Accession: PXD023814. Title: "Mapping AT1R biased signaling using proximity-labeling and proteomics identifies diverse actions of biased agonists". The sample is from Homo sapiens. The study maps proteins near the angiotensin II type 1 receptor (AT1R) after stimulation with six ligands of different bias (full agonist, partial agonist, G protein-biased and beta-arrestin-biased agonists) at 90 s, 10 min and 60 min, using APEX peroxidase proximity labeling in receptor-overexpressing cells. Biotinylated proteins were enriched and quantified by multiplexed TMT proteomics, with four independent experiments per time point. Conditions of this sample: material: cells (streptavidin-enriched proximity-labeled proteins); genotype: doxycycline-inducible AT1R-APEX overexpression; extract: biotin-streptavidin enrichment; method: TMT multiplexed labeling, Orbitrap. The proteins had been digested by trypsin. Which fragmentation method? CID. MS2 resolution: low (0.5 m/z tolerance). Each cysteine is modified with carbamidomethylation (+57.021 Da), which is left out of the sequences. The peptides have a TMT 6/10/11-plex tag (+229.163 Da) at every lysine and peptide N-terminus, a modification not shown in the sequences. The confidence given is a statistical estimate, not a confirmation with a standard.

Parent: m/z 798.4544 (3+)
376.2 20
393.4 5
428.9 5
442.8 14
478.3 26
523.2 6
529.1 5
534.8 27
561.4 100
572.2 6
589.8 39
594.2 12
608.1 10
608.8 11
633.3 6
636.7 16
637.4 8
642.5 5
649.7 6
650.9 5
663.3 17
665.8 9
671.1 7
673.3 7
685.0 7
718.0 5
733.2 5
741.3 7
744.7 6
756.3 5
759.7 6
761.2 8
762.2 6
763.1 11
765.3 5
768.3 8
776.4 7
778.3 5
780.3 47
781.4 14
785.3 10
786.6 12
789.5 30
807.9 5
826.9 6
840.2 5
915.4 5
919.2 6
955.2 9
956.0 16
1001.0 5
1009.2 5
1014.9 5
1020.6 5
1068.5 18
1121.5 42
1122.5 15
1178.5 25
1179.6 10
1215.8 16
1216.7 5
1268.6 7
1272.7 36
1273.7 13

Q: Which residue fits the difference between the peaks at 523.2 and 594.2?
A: The observed gap, 71.0, agrees with the residue mass of alanine (A), 71.0.

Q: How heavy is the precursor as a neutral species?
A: 2392.341 Da, calculated as (m/z − 1.00728) × 3.

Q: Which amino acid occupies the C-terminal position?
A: K = lysine.

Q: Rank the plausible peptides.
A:
  TQLVNVAIFGPPWM(ox)AFK (very high)

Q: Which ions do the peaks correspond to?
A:
y1 376.2
b6++ 442.8
b7++ 478.3
y2 523.2
b8++ 534.8
y7++ 561.4
b3 572.2
y8++ 589.8
y3 594.2
b9++ 608.8
b10++ 636.7
y9++ 663.3
y4 741.3
b5-NH3 768.3
b5 785.3
b13++ 826.9
b8 1068.5
y7 1121.5
y7 iso1 1122.5
y8 1178.5
y8 iso1 1179.6
b9 1215.8
b9 iso1 1216.7
b10 1272.7
b10 iso1 1273.7

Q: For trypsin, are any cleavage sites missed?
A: No, none.

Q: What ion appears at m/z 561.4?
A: What appears at m/z 561.4 is y7++, namely the last 7 residues (PPWMAFK), charge 2+.

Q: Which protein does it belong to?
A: Cell surface glycoprotein MUC18 (MCAM, P43121), residues 420 to 436.

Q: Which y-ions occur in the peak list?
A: y1, y2, y3, y4, y7, y8 and y9.